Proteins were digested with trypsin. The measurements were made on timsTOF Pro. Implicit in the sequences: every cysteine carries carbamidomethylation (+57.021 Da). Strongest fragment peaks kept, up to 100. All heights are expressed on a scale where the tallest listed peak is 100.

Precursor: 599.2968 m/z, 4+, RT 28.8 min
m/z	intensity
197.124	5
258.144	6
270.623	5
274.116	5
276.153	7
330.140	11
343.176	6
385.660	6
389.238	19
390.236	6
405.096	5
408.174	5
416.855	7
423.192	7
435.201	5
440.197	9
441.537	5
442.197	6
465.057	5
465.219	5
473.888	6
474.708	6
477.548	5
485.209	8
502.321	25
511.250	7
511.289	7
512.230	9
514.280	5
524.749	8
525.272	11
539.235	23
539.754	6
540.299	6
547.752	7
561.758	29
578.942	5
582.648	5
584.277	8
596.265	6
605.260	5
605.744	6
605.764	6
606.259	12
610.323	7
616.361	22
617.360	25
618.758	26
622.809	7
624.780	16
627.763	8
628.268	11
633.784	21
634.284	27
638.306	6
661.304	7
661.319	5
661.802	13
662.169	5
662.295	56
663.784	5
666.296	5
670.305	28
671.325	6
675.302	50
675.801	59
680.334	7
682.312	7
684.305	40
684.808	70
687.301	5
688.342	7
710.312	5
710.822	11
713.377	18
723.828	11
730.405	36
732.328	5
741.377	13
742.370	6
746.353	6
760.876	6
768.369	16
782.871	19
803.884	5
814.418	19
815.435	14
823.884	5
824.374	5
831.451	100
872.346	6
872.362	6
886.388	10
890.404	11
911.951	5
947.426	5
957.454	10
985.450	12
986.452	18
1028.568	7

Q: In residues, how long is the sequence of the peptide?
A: 21 residues.

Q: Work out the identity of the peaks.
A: y2-H2O = 258.14 | y2 = 276.15 | internal TNN = 330.14 | y3 = 389.24 | b6++ = 408.17 | internal HFEA = 485.21 | y4 = 502.32 | b4 = 539.24 | b9++ = 561.76 | b10-H2O++ = 596.27 | y5 = 616.36 | b11-H2O++ = 624.78 | b11++ = 633.78 | b11++ iso1 = 634.28 | b12-H2O++ = 675.30 | b12-NH3++ = 675.80 | b12++ = 684.31 | y6-NH3 = 713.38 | b13-H2O++ = 723.83 | y6 = 730.41 | y7-NH3 = 814.42 | b15-H2O++ = 823.88 | b15-NH3++ = 824.37 | y7 = 831.45 | b7 = 886.39 | a8 = 957.45 | b8 = 985.45

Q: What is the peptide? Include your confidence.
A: LCQHFEAVHSGTPVTNNLLEK (confidence 0.99)